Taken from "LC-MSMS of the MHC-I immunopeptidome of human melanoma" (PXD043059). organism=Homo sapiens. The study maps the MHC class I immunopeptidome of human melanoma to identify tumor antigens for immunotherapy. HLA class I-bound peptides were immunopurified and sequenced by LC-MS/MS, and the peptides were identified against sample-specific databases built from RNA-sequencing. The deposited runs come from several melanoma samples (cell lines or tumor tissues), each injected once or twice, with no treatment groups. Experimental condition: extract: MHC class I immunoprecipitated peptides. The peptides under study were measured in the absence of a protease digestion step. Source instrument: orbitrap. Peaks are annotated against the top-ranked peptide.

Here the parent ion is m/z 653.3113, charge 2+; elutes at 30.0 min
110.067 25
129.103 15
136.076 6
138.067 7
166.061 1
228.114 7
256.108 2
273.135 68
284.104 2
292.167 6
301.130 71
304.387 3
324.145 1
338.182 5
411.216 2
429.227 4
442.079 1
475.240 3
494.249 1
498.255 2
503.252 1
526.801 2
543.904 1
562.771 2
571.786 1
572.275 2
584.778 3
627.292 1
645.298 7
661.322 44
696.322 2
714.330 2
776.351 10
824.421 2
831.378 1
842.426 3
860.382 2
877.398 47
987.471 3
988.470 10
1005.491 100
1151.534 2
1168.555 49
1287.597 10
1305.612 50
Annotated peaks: 338.182 is y2; 475.240 is y3; 661.322 is y4; 776.351 is y5; 877.398 is y6; 1005.491 is y7; 503.252 is y7++; 1168.555 is y8; 584.778 is y8++; 301.130 is b2; 429.227 is b3; 645.298 is b5; 831.378 is b6; 562.771 is b8++; 860.382 is y6-NH3; 987.471 is y7-H2O; 988.470 is y7-NH3; 494.249 is y7-H2O++; 1151.534 is y8-NH3; 411.216 is b3-H2O; 627.292 is b5-H2O; 273.135 is a2; 1305.612 is p; 292.167 is int. YK; 324.145 is int. WH; 136.076 is immonium Y
Candidates:
#1 HYKTDWHRY (secure)
Molecular formula: C61H80N18O15
Calculated monoisotopic mass: 1304.6051 Da
Mass error: +2.3 ppm
Matched intensity: 85%
Backbone bonds with an ion: 8 of 8
Protein's organism: Homo sapiens
Residues the ladder does not order: none